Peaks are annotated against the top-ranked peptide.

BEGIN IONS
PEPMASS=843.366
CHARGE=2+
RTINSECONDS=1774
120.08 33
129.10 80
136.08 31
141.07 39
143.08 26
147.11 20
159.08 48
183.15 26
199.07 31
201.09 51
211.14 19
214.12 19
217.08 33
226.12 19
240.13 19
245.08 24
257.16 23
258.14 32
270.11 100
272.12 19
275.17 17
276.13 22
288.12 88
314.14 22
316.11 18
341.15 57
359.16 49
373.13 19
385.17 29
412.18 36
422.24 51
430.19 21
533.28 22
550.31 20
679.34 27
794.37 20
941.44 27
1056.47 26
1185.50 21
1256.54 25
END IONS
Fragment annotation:
ion	m/z
imm(F)	120.08
y1-H2O	129.10
b2-H2O	141.07
internal-AA	143.08
y1	147.11
b2	159.08
internal-SE-H2O	199.07
internal-EA	201.09
internal-AAA	214.12
internal-SE	217.08
internal-ED	245.08
y2-H2O	257.16
y2-NH3	258.14
b3-H2O	270.11
internal-EAA	272.12
y2	275.17
internal-QF	276.13
b3	288.12
internal-AED	316.11
b4-H2O	341.15
b4	359.16
internal-DEQ	373.13
b5-H2O	412.18
y3	422.24
b5	430.19
y4-NH3	533.28
y5	679.34
y6	794.37
y7	941.44
y8	1056.47
y9	1185.50
y10	1256.54
Peptide: ASEAAAEDFDEQFQK
Confidence in the match: 99%
Not ruled out: none in contention
Modified residues: none | Elemental formula: C72H104N18O29 | Theoretical neutral mass: 1684.7217 Da | Cleavages seen: 12 of 14 | Source protein: Endoplasmic reticulum chaperone BIP (AA0117_g6657, A0A177D9G3) | Precursor neutral mass: 1684.717 Da | Peptide ends: one end was not made by the enzyme | Order not fixed by the main ion series: A1-S2, E11-Q12

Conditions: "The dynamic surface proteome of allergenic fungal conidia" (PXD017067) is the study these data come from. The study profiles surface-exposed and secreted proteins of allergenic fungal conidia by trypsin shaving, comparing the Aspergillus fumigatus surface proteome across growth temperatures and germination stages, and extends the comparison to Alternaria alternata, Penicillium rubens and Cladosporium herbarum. Digestion protease: trypsin. These spectra were measured on Q Exactive.